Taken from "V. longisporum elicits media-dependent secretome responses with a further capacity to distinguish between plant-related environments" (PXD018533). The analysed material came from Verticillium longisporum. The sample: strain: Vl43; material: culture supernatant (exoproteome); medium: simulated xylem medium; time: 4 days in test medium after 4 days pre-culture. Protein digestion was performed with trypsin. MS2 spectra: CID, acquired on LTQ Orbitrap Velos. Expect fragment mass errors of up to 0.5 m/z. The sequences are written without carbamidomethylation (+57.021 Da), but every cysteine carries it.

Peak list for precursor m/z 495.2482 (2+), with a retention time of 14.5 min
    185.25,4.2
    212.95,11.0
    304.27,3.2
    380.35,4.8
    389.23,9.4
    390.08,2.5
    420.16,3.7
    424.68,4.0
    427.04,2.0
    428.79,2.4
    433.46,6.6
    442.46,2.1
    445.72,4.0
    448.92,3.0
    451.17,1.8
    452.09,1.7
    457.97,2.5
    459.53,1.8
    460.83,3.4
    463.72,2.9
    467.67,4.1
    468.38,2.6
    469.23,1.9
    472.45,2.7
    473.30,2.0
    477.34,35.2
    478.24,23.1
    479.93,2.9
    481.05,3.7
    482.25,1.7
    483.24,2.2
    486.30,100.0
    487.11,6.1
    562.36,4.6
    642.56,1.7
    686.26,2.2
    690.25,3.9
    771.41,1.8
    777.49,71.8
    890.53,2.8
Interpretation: VLSQEEER
Confidence: secure
Lower-ranked matches: n/a
Modified residues: none | Molecular formula: C40H68N12O17 | Monoisotopic mass: 988.4825 Da | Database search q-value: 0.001 | Precursor neutral mass: 988.482 Da
Labelled peaks:
    185.25,4.2 <a2>
    212.95,11.0 <b2>
    304.27,3.2 <y2>
    380.35,4.8 <?>
    389.23,9.4 <y6^2>
    390.08,2.5 <?>
    420.16,3.7 <?>
    424.68,4.0 <?>
    427.04,2.0 <?>
    428.79,2.4 <?>
    433.46,6.6 <y3>
    442.46,2.1 <?>
    445.72,4.0 <?>
    448.92,3.0 <?>
    451.17,1.8 <?>
    452.09,1.7 <?>
    457.97,2.5 <?>
    459.53,1.8 <?>
    460.83,3.4 <?>
    463.72,2.9 <?>
    467.67,4.1 <?>
    468.38,2.6 <?>
    469.23,1.9 <?>
    472.45,2.7 <?>
    473.30,2.0 <?>
    477.34,35.2 <?>
    478.24,23.1 <?>
    479.93,2.9 <?>
    481.05,3.7 <?>
    482.25,1.7 <?>
    483.24,2.2 <?>
    486.30,100.0 <parent-18^2>
    487.11,6.1 <?>
    562.36,4.6 <y4>
    642.56,1.7 <?>
    686.26,2.2 <b6>
    690.25,3.9 <?>
    771.41,1.8 <?>
    777.49,71.8 <y6>
    890.53,2.8 <y7>